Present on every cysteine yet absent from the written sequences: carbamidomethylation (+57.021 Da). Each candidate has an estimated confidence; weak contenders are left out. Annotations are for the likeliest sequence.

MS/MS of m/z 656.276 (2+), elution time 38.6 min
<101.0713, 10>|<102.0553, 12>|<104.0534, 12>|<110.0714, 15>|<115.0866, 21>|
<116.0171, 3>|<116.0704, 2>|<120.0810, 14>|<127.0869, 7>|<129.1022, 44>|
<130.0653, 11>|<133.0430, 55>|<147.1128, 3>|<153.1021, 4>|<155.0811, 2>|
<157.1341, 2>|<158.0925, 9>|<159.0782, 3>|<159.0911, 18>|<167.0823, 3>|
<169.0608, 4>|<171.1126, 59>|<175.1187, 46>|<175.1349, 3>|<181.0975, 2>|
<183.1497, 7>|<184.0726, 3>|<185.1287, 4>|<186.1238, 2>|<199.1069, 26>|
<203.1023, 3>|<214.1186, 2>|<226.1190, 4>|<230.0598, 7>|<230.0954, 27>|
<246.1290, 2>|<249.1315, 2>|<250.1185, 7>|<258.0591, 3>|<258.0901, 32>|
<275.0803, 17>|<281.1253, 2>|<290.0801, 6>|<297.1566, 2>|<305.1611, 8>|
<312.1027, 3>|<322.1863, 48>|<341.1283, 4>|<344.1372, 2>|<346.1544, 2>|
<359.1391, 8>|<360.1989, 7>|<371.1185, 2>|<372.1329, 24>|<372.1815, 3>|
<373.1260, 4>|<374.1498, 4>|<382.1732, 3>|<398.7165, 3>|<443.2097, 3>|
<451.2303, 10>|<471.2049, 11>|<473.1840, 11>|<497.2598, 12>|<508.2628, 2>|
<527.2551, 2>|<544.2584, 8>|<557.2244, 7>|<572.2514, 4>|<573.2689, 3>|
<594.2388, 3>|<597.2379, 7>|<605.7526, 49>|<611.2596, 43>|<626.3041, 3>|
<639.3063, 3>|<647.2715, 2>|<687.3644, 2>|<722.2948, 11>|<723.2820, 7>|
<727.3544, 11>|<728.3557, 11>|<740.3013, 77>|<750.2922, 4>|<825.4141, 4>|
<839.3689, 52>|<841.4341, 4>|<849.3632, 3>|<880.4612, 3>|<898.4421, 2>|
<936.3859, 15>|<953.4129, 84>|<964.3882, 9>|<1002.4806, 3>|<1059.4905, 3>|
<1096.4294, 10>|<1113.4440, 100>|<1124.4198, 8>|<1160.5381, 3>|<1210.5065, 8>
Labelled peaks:
1113.4440	y8
953.4129	y7
740.3013	y5
171.1126	a2
133.0430	imm C(cam)
839.3689	y6
605.7526	y9^2+
322.1863	y2
175.1187	y1
611.2596	y4
258.0901	int. PC
230.0954	int. PC-CO
199.1069	b2
372.1329	int. PCN
275.0803	int. CN
936.3859	y7-NH3
120.0810	imm F
102.0553	imm E
722.2948	y5-H2O
471.2049	int. PCNV
473.1840	b4
1096.4294	y8-NH3
451.2303	y3
158.0925	y1-NH3
305.1611	y2-NH3
359.1391	b3
1210.5065	y9
597.2379	y9-NH3^2+
723.2820	y5-NH3
557.2244	y8^2+
290.0801	int. EC
341.1283	b3-H2O
374.1498	int. CNV
572.2514	b5
594.2388	y4-NH3
181.0975	b2-H2O
647.2715	prec-H2O^2+
214.1186	int. NV
186.1238	int. NV-CO
Top hit: TPCNVECEFR - very high, 99%
Chemical formula: C53H82N16O19S2
Share of listed intensity explained: 72%
Cleavages seen: 9 of 9
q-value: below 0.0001
Species: Dreissena polymorpha
Precursor neutral mass: 1310.537 Da
Stretches of unproven order: none

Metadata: Source species: Dreissena polymorpha. Proteins were cut into peptides with trypsin. Instrument | Q Exactive.